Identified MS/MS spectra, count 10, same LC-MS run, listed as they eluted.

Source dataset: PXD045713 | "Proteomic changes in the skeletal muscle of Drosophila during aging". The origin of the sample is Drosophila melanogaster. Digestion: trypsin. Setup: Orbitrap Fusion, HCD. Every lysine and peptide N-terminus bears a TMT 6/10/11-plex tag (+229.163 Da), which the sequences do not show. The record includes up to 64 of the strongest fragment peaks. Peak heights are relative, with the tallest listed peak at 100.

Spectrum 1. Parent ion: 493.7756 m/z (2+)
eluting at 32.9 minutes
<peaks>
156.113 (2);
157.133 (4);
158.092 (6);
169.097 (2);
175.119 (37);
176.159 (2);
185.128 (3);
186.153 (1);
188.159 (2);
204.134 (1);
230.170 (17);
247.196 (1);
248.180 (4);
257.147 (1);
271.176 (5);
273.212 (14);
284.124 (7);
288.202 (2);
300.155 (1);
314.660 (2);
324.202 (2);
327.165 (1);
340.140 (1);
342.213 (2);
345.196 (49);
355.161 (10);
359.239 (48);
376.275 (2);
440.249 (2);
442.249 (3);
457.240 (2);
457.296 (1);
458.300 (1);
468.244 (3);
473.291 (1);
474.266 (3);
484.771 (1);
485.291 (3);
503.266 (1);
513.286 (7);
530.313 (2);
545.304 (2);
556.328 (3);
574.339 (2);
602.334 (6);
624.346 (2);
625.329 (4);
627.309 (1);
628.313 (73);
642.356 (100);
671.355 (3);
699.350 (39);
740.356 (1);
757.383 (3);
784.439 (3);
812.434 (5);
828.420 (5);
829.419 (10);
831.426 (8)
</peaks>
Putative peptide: DPADAIR
Confidence: very strong
Formula: C39[13C]4H72N11[15N]O14; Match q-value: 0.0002; Precursor neutral mass: 985.537 Da
Explained peaks: 157.13 internal AI-CO, 158.09 y1-NH3, 169.10 internal PA, 175.12 y1, 185.13 internal AI, 230.17 whole tag, 271.18 y2-NH3, 284.12 internal PAD, 288.20 y2, 300.16 internal DAI, 342.21 y3-NH3, 345.20 b1, 355.16 internal PADA, 359.24 y3, 442.25 b2, 457.24 y4-NH3, 468.24 internal PADAI, 474.27 y4, 484.77 precursor-H2O++, 485.29 a3, 513.29 b3, 545.30 y5, 624.35 y6-H2O, 625.33 y6-NH3, 628.31 b4, 642.36 y6, 671.36 a5, 699.35 b5, 784.44 a6, 812.43 b6

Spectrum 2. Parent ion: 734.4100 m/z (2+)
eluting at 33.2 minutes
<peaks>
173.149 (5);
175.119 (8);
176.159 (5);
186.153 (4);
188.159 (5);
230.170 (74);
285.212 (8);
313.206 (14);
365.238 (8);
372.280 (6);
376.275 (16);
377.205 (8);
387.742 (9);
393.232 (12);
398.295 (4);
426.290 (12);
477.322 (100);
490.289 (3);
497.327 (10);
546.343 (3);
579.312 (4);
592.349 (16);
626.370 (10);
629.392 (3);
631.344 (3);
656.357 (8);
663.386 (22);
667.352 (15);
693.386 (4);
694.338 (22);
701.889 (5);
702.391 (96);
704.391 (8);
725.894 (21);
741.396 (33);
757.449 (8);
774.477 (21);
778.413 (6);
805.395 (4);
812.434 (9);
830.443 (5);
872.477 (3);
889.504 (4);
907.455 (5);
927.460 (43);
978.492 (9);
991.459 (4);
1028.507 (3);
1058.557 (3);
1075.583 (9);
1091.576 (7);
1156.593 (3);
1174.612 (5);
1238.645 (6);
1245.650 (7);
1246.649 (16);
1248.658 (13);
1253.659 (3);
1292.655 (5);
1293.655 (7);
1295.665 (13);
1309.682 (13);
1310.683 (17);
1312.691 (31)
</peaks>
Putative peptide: YWDQNKR
Confidence: very strong
Formula: C61[13C]8H104N16[15N]2O17; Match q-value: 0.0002; Precursor neutral mass: 1466.805 Da
Explained peaks: 175.12 y1, 230.17 whole tag, 365.24 a1, 387.74 y4++, 393.23 b1, 579.31 b2, 629.39 y3-NH3, 694.34 b3, 725.89 precursor-NH3++, 757.45 y4-NH3, 774.48 y4, 872.48 y5-NH3, 889.50 y5, 1058.56 y6-NH3, 1075.58 y6
Probable second peptide in the scan: M(+15.99)LAEDADTK (2+, m/z 734.39): 376.28 y1, 477.32 y2, 490.29 b2, 592.35 y3, 663.39 y4, 778.41 y5, 805.40 b5, 907.46 y6, 978.49 y7, 991.46 b7, 1091.58 y8

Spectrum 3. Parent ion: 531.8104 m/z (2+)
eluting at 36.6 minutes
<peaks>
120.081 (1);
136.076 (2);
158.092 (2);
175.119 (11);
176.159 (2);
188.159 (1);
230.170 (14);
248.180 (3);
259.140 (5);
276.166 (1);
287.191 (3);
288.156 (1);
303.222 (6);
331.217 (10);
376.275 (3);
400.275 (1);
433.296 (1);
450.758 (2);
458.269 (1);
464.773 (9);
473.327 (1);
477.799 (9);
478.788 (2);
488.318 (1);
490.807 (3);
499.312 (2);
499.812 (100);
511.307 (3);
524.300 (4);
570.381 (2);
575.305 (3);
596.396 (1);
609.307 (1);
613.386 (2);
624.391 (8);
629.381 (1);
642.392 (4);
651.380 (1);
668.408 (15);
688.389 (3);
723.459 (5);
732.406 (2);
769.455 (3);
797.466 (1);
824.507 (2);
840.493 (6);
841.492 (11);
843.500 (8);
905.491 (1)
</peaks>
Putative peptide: TPM(+15.99)LVTR
Confidence: very strong
Formula: C43[13C]4H84N11[15N]O13S; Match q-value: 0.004; Precursor neutral mass: 1061.606 Da
Explained peaks: 158.09 y1-NH3, 175.12 y1, 230.17 whole tag, 259.14 y2-NH3, 276.17 y2, 303.22 a1, 331.22 b1, 400.28 a2, 488.32 y4, 499.81 precursor-CH4SO++, 511.31 b3-CH4SO, 575.31 b3, 624.39 b4-CH4SO, 668.41 y6-CH4SO, 688.39 b4, 723.46 b5-CH4SO, 732.41 y6, 824.51 b6-CH4SO

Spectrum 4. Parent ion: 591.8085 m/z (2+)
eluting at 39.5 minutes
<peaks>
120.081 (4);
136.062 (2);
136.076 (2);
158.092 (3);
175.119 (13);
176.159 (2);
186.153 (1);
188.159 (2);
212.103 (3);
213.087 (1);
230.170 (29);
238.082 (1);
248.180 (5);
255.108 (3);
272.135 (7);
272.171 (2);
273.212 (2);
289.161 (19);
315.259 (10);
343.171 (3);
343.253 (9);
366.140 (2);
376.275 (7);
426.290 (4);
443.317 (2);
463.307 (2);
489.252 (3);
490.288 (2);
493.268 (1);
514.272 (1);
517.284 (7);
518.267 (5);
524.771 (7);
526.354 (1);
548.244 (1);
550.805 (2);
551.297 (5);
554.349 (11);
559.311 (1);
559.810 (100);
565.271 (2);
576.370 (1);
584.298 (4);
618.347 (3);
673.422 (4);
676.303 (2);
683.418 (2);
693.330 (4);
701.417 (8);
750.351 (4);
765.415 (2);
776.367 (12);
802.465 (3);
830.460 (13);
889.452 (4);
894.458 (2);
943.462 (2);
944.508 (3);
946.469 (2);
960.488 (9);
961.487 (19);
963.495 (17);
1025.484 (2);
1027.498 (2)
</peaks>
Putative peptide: LM(+15.99)QFENR
Confidence: very strong
Formula: C48[13C]4H84N13[15N]O15S; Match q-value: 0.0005; Precursor neutral mass: 1181.602 Da
Explained peaks: 120.08 immonium F, 158.09 y1-NH3, 175.12 y1, 230.17 whole tag, 272.14 y2-NH3, 289.16 y2, 315.26 a1, 343.25 b1, 426.29 b2-CH4SO, 490.29 b2, 548.24 y4-NH3, 554.35 b3-CH4SO, 559.81 precursor-CH4SO++, 565.27 y4, 618.35 b3, 676.30 y5-NH3, 693.33 y5, 701.42 b4-CH4SO, 765.42 b4, 776.37 y6-CH4SO, 830.46 b5-CH4SO, 894.46 b5, 944.51 b6-CH4SO

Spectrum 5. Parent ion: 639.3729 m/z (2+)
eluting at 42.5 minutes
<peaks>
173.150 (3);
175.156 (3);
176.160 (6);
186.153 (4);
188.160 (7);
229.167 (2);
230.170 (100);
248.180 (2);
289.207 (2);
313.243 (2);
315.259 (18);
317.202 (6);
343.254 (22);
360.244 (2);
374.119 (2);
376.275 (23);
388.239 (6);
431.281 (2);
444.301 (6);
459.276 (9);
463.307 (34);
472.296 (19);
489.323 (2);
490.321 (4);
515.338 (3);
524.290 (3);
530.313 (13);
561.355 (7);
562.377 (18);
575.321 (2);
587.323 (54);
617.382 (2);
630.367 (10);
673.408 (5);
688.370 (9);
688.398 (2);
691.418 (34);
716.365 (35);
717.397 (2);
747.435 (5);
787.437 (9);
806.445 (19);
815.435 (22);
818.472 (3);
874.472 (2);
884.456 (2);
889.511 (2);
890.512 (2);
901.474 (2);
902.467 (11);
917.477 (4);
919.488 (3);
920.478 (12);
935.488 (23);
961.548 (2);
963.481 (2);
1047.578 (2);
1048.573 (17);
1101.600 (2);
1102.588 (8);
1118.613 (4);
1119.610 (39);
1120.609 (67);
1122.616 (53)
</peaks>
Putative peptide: LEDEVSK
Confidence: very strong
Formula: C50[13C]8H98N10[15N]2O19; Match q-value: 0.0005; Precursor neutral mass: 1276.731 Da
Explained peaks: 230.17 whole tag, 315.26 a1, 343.25 b1, 374.12 internal EDE, 376.28 y1, 444.30 a2, 463.31 y2, 472.30 b2, 562.38 y3, 587.32 b3, 630.37 precursor-H2O++, 673.41 y4-H2O, 688.37 a4, 691.42 y4, 716.37 b4, 787.44 a5, 806.45 y5, 815.44 b5, 874.47 a6, 884.46 b6-H2O, 902.47 b6, 917.48 y6-H2O, 935.49 y6
Probable second peptide in the scan: SAAAWANK (2+, m/z 638.87): 388.24 b2, 459.28 b3, 490.32 y2, 530.31 b4, 561.36 y3, 747.44 y4, 818.47 y5, 889.51 y6, 901.47 b7

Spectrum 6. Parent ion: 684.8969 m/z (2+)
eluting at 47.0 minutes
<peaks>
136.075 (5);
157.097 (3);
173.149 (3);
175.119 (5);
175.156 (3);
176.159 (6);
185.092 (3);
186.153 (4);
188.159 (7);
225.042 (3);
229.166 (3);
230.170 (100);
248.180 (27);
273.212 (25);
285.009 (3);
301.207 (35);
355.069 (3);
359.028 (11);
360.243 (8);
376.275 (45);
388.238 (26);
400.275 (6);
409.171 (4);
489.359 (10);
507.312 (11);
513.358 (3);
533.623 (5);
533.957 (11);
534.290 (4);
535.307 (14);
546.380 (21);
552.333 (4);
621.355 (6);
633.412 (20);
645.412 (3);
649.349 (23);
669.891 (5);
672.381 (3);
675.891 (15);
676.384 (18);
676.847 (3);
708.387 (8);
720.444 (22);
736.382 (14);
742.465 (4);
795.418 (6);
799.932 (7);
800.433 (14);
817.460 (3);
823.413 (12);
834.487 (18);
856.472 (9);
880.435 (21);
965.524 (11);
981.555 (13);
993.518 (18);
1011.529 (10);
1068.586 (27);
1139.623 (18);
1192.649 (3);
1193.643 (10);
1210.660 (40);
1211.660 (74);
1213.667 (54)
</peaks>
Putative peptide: ASFNSSGLK
Confidence: very strong
Formula: C55[13C]8H103N13[15N]2O18; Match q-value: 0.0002; Precursor neutral mass: 1367.779 Da
Explained peaks: 230.17 whole tag, 273.21 a1, 301.21 b1, 360.24 a2, 376.28 y1, 388.24 b2, 489.36 y2, 507.31 a3, 535.31 b3, 546.38 y3, 621.36 a4, 633.41 y4, 649.35 b4, 675.89 precursor-H2O++, 676.38 precursor-NH3++, 708.39 a5, 720.44 y5, 736.38 b5, 795.42 a6, 817.46 y6-NH3, 823.41 b6, 834.49 y6, 880.44 b7, 965.52 a8, 981.56 y7, 993.52 b8, 1068.59 y8

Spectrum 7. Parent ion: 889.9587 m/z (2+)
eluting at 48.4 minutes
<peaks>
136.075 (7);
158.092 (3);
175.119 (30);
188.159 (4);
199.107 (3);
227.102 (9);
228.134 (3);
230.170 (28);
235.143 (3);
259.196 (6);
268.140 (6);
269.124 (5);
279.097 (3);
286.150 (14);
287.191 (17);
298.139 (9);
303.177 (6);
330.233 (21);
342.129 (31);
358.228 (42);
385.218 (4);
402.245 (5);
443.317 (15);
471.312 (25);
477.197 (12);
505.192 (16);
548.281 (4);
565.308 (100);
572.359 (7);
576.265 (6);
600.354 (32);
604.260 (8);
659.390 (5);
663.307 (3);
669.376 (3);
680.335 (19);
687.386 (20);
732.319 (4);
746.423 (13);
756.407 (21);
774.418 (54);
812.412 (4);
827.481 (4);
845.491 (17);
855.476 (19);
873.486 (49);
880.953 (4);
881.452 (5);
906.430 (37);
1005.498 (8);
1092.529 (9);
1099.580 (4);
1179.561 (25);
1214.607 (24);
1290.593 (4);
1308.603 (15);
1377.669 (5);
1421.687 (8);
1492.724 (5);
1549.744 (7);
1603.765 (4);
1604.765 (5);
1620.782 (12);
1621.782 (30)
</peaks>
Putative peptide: GAIESSVPEDYVQR
Confidence: very strong
Formula: C74[13C]4H124N19[15N]O27; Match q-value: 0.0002; Precursor neutral mass: 1777.903 Da
Explained peaks: 136.08 immonium Y, 158.09 y1-NH3, 175.12 y1, 199.11 internal PE-CO, 227.10 internal PE, 228.13 internal VQ, 230.17 whole tag, 259.20 a1, 279.10 internal DY, 286.15 y2-NH3, 287.19 b1, 303.18 y2, 330.23 a2, 342.13 internal PED, 358.23 b2, 385.22 y3-NH3, 402.25 y3, 443.32 a3, 471.31 b3, 505.19 internal PEDY, 548.28 y4-NH3, 565.31 y4, 572.36 a4, 600.35 b4, 604.26 internal PEDYV, 659.39 a5, 663.31 y5-NH3, 669.38 b5-H2O, 680.34 y5, 687.39 b5, 732.32 internal PEDYVQ, 746.42 a6, 756.41 b6-H2O, 774.42 b6, 845.49 a7, 855.48 b7-H2O, 873.49 b7, 880.95 precursor-H2O++, 881.45 precursor-NH3++, 906.43 y7, 1005.50 y8, 1092.53 y9, 1099.58 b9, 1179.56 y10, 1214.61 b10, 1290.59 y11-H2O, 1308.60 y11, 1377.67 b11, 1421.69 y12, 1492.72 y13

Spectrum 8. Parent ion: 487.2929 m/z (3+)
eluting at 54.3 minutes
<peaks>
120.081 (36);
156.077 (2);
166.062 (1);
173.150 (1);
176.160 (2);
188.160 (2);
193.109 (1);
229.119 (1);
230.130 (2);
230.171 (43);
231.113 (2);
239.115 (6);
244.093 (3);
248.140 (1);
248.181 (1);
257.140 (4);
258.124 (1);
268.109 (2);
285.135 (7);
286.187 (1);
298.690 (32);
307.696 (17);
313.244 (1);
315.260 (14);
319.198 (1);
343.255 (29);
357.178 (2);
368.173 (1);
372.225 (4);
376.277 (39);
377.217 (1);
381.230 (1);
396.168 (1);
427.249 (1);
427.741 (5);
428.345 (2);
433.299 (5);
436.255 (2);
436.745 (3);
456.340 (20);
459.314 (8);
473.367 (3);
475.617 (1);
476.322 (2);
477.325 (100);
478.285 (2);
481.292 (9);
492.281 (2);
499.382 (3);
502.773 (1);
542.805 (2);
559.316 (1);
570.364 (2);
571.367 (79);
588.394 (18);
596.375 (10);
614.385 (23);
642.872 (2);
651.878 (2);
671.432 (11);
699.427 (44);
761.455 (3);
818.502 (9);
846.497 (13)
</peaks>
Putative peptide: IIDQFHTK
Confidence: very strong
Formula: C62[13C]8H112N14[15N]2O17; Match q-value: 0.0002; Precursor neutral mass: 1458.857 Da
Explained peaks: 120.08 immonium F, 229.12 internal ID, 230.17 whole tag, 239.12 internal HT, 244.09 internal DQ, 257.14 internal FH-CO, 285.14 internal FH, 298.69 y3-H2O++, 307.70 y3++, 315.26 a1, 343.26 b1, 357.18 internal IDQ, 372.23 y4-H2O++, 376.28 y1, 381.23 y4++, 428.35 a2, 436.26 y5-H2O++, 436.75 y5-NH3++, 456.34 b2, 459.31 y2-H2O, 477.33 y2, 481.29 precursor-H2O+++, 492.28 b6++, 502.77 y6++, 542.81 b7++, 559.32 y7++, 571.37 b3, 596.38 y3-H2O, 614.39 y3, 671.43 a4, 699.43 b4, 761.46 y4, 818.50 a5, 846.50 b5

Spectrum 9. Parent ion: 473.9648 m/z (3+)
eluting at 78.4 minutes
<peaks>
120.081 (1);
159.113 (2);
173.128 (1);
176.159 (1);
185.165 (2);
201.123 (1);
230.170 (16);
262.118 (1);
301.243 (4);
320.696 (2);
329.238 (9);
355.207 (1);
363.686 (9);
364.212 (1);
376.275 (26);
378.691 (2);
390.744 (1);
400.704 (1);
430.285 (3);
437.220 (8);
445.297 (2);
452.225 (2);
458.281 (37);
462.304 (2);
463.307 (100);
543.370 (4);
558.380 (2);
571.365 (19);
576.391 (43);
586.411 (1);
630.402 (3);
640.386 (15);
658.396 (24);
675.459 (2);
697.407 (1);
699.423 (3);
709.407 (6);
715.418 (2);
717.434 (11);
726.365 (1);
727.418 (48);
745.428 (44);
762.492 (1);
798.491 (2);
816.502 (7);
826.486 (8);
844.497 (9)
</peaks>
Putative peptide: VELSSVISK
Confidence: very strong
Formula: C58[13C]8H116N12[15N]2O19; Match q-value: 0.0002; Precursor neutral mass: 1418.873 Da
Explained peaks: 173.13 internal LS-CO, 201.12 internal LS, 230.17 whole tag, 301.24 a1, 329.24 b1, 376.28 y1, 430.29 a2, 445.30 y2-H2O, 458.28 b2, 463.31 y2, 543.37 a3, 558.38 y3-H2O, 571.37 b3, 576.39 y3, 630.40 a4, 640.39 b4-H2O, 658.40 b4, 675.46 y4, 717.43 a5, 727.42 b5-H2O, 745.43 b5, 762.49 y5, 816.50 a6, 826.49 b6-H2O, 844.50 b6

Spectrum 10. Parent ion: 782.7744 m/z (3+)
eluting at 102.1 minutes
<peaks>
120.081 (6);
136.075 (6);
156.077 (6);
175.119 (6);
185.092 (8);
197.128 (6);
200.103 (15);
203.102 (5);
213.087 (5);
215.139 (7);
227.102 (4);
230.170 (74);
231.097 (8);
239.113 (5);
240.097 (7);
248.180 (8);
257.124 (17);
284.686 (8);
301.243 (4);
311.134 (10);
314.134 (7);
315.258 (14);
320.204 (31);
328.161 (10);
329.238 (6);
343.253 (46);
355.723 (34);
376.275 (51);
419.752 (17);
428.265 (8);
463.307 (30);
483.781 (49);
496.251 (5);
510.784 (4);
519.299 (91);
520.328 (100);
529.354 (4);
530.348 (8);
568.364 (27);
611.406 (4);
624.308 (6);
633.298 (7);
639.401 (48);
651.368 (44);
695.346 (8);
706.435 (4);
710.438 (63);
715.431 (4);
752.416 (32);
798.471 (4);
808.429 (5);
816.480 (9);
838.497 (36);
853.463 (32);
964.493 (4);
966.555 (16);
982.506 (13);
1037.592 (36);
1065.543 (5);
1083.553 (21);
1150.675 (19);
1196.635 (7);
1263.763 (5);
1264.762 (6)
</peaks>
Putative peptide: IPQAAQQALLTETTMGSK
Confidence: very strong
Formula: C96[13C]8H178N24[15N]2O32S; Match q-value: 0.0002; Precursor neutral mass: 2345.301 Da
Explained peaks: 185.09 internal TT-H2O, 197.13 internal LT-H2O, 200.10 internal QA, 203.10 internal TT, 213.09 internal TE-H2O, 215.14 internal LT, 230.17 whole tag, 231.10 internal TE, 257.12 internal QQ, 315.26 a1, 328.16 internal AQQ, 343.25 b1, 376.28 y1, 463.31 y2, 496.25 internal PQAAQ, 520.33 y3, 568.36 b3, 611.41 a4, 624.31 internal PQAAQQ, 639.40 b4, 651.37 y4, 710.44 b5, 752.42 y5, 838.50 b6, 853.46 y6, 964.49 y7-H2O, 966.56 b7, 982.51 y7, 1037.59 b8, 1065.54 y8-H2O, 1083.55 y8, 1150.68 b9, 1196.64 y9, 1263.76 b10, 1264.76 b10 M+1